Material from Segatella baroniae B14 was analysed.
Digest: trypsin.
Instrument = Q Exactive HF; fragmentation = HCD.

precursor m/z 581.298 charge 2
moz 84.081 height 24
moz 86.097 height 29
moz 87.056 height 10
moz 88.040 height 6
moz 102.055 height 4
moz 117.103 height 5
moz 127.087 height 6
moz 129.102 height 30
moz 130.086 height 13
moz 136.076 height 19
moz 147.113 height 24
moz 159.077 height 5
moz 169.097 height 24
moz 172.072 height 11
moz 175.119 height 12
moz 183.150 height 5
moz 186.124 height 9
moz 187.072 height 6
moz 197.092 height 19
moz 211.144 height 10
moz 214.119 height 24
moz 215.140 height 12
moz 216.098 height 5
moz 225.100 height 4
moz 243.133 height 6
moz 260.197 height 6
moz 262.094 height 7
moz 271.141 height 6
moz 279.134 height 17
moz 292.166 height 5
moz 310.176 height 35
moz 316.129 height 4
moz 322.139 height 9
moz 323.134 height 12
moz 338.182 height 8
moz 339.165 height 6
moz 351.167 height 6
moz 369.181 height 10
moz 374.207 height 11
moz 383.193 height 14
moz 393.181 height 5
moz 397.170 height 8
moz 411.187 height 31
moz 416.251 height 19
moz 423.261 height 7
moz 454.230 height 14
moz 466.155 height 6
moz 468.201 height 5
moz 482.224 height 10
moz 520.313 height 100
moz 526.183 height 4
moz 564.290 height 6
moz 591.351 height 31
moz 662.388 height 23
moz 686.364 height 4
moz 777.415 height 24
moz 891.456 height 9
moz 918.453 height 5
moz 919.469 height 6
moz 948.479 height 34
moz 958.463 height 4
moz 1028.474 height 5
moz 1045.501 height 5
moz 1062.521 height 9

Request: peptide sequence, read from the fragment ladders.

The precursor is at m/z 581.298, its charge is 2+, and its neutral mass is 1160.581 Da.

y ladder from the C-terminus, baseline water + proton = 19.018:
y1 147.113: +128.095 = K
y2 310.176: +163.063 = Y
y3 423.261: +113.085 = L/I
y4 520.313: +97.052 = P
y5 591.351: +71.038 = A
y6 662.388: +71.037 = A
y7 777.415: +115.027 = D
y8 891.456: +114.041 = N
y9 948.479: +57.023 = G
y10 1062.521: +114.042 = N
Interval from the last y ion to the full peptide (MH+): 99.07 = V

Reading the b ions from the N-terminus, with a proton (1.007) as the start:
b2 214.119: +213.112 = a gap (could be G + R, or N + V, in either order)
b3 271.141: +57.022 = G

The matching sequence is VNGNDAAPLYK, which has a calculated mass of 1160.583 Da. The ladders do not distinguish L from I.

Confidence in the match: very high
Fragment ions:
* 520.313 = y4
* 310.176 = y2
* 948.479 = y9
* 591.351 = y5
* 129.102 = y1-H2O
* 86.097 = immonium L/I
* 214.119 = b2
* 147.113 = y1
* 84.081 = immonium K-NH3
* 777.415 = y7
* 169.097 = internal AP
* 662.388 = y6
* 197.092 = b2-NH3
* 136.076 = immonium Y
* 130.086 = y1-NH3
* 374.207 = internal PLY
* 172.072 = internal NG
* 211.144 = internal PL
* 87.056 = immonium N
* 891.456 = y8
* 186.124 = a2
* 1062.521 = y10
* 423.261 = y3
* 88.040 = immonium D
* 271.141 = b3
* 187.072 = internal DA
* 1045.501 = y10-NH3
* 159.077 = internal DA-CO
* 183.150 = internal PL-CO
* 292.166 = y2-H2O